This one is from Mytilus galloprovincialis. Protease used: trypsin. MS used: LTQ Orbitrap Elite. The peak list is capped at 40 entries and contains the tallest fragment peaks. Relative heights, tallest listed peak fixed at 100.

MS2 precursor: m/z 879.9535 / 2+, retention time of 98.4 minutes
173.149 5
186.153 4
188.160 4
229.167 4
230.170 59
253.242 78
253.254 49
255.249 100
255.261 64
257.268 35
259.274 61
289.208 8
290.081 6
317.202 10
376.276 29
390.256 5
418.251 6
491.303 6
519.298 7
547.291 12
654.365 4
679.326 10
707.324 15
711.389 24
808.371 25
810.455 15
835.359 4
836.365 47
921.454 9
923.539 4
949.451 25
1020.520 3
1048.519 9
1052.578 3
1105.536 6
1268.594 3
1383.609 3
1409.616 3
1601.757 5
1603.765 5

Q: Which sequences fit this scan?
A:
1) [TMT6plex]-STEC[Carbamidomethyl]EIVGYDK[TMT6plex], probability 0.99

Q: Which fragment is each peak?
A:
376.276  y1
491.303  y2
654.365  y3
711.389  y4
810.455  y5
923.539  y6
1052.578  y7
317.202  b1
418.251  b2
547.291  b3
707.324  b4
836.365  b5
949.451  b6
1048.519  b7
1105.536  b8
1268.594  b9
289.208  a1
390.256  a2
519.298  a3
679.326  a4
808.371  a5
921.454  a6
1020.520  a7
230.170  tag ion